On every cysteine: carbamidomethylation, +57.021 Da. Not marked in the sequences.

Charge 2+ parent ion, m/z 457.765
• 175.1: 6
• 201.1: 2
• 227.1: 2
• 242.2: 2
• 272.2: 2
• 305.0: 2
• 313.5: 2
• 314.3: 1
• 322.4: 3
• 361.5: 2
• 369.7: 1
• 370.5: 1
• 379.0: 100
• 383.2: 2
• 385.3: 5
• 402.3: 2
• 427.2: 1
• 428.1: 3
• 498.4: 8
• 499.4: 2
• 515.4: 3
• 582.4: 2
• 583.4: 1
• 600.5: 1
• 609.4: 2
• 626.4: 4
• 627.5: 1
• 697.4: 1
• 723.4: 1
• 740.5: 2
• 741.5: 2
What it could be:
  (+43.01)-DIQLARR - high, 85%
Mods: carbamylation on the N-terminus
Theoretical neutral mass: 913.5094 Da
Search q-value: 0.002
Neutral mass: 913.515 Da
Explained peaks: 175.1 -> y1, 515.4 -> y4, 322.4 -> y5^2+, 379.0 -> y6^2+, 385.3 -> y3-NH3, 498.4 -> y4-NH3, 626.4 -> y5-NH3, 499.4 -> y4-NH3 13C, 627.5 -> y5-NH3 13C

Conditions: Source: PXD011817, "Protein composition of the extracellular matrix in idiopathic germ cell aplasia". Sample origin: Homo sapiens. The study asks which changes in the testicular extracellular matrix accompany idiopathic germ cell aplasia in infertile men. Decellularized ECM from testis tissue of 10 men with idiopathic non-obstructive azoospermia, split into positive sperm retrieval versus germ cell aplasia, was profiled by label-free proteomics in technical triplicate. Sample details: material: testis decellularized extracellular matrix; clinical group: idiopathic non-obstructive azoospermia; extract: urea/thiourea/CHAPS/Zwittergent solubilized ECM proteins, tryptic FASP digest. The proteins had been digested by trypsin. Spectrometer: LTQ Orbitrap. Low-resolution MS/MS; allow 0.5 m/z on fragment masses.